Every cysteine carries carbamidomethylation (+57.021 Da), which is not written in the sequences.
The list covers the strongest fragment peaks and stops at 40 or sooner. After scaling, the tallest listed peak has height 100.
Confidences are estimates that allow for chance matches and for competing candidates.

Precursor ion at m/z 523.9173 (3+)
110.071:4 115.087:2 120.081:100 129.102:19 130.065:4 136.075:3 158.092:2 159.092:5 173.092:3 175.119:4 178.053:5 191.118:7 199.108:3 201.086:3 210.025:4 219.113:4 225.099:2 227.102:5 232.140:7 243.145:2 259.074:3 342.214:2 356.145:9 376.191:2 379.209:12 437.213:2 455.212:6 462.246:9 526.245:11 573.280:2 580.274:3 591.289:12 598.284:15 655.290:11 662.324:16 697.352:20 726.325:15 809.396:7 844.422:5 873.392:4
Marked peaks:
immonium F 120.081
b7 697.352
y6-64 662.324
y6 726.325
b6 598.284
y3 379.209
y5-64 591.289
y4 526.245
y5 655.290
internal-PEE 356.145
y4-64 462.246
y2 232.140
y7-64 809.396
internal-FA-28 191.118
internal-PEEV 455.212
b8 844.422
internal-PE 227.102
y7 873.392
internal-FA 219.113
y1 175.119
internal-AE-28 173.092
internal-AE 201.086
b6-18 580.274
internal-PE-28 199.108
y1-17 158.092
b3 243.145
ID: GGKPEEVFAEM[Oxidation]FGR 99%
Molecular formula: C69H104N18O22S | Calculated monoisotopic mass: 1568.7293 Da | Matched intensity: 83% | Backbone bonds with an ion: 9 of 13 | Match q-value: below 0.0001 | Source protein: pyruvate dehydrogenase (acetyl-transferring) (LtaPh_1813400, A0A640KF87) | Residues: 114-127 | Protein's organism: Leishmania tarentolae | Neutral mass: 1568.730 Da

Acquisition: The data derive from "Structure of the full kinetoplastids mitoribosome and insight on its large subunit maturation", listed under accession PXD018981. The study covers Leishmania tarentolae and Trypanosoma cruzi cruzi. Protease: trypsin. The mass spectrometer used for acquisition was Q Exactive.